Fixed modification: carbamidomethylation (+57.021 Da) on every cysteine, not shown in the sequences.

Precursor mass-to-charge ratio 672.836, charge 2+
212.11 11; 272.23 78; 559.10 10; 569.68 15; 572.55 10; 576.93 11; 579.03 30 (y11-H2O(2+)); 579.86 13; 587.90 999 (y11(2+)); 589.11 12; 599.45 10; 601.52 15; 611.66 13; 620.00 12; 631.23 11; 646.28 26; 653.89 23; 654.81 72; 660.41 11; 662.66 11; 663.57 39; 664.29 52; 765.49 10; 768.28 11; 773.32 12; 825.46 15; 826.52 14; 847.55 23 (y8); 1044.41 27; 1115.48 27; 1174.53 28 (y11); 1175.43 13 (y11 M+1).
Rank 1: AVPTEDGQSLAEK (weak, 60%); another sequence or form (weak, 40%)
Neutral mass: 1343.657 Da

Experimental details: Sample from Ceratopteris richardii. Recorded for this sample: run type: fraction series; material: frond extract; extract: native extract, size exclusion chromatography. The protein sample was treated with trypsin for digestion. Acquisition instrument: Orbitrap Fusion. MS2 resolution: low (0.5 m/z tolerance).